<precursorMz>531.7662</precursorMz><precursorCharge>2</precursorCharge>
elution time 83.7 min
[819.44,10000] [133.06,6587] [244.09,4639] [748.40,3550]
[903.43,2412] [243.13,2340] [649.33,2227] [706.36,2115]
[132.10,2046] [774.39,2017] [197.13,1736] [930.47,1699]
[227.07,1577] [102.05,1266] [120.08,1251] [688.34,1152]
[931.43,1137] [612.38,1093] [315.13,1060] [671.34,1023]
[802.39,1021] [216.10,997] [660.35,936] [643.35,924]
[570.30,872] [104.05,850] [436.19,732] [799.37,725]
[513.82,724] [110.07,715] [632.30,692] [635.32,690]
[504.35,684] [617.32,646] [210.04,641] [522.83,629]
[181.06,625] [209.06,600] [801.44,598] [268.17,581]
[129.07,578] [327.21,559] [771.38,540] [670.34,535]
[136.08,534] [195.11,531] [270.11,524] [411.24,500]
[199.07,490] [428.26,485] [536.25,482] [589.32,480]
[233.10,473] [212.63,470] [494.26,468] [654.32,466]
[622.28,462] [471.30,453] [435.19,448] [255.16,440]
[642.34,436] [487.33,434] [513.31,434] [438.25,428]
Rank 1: DQAVRTMEI 99%
Calculated mass: 1061.5175 Da
Mass error: +0.3 ppm
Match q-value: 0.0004
Species: Homo sapiens
Order taken from the database: D1-Q2
Ions assigned:
[819.44,10000][y7] [133.06,6587][?] [244.09,4639][b2] [748.40,3550][y6]
[903.43,2412][a8] [243.13,2340][y2-H2O] [649.33,2227][y5] [706.36,2115][?]
[132.10,2046][y1] [774.39,2017][a7] [197.13,1736][?] [930.47,1699][y8-NH3]
[227.07,1577][b2-NH3] [102.05,1266][imm(E)] [120.08,1251][?] [688.34,1152][?]
[931.43,1137][b8] [612.38,1093][?] [315.13,1060][b3] [671.34,1023][b6]
[802.39,1021][b7] [216.10,997][a2] [660.35,936][?] [643.35,924][a6]
[570.30,872][b5] [104.05,850][imm(M)] [436.19,732][?] [799.37,725][?]
[513.82,724][?] [110.07,715][?] [632.30,692][y5-NH3] [635.32,690][?]
[504.35,684][?] [617.32,646][?] [210.04,641][?] [522.83,629][?]
[181.06,625][?] [209.06,600][?] [801.44,598][y7-H2O] [268.17,581][?]
[129.07,578][?] [327.21,559][AVR internal] [771.38,540][?] [670.34,535][?]
[136.08,534][?] [195.11,531][?] [270.11,524][?] [411.24,500][?]
[199.07,490][?] [428.26,485][AVRT internal] [536.25,482][?] [589.32,480][?]
[233.10,473][TM internal] [212.63,470][?] [494.26,468][?] [654.32,466][b6-NH3]
[622.28,462][?] [471.30,453][?] [435.19,448][?] [255.16,440][?]
[642.34,436][?] [487.33,434][?] [513.31,434][?] [438.25,428][?]

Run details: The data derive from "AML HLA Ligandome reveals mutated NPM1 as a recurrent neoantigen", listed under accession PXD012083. Sample origin: Homo sapiens. Conditions of this sample: material: peripheral blood mononuclear cells; clinical group: acute myeloid leukemia; extract: HLA-bound peptides (immunoprecipitation). Digestion enzyme: none used. The data were collected using HCD fragmentation.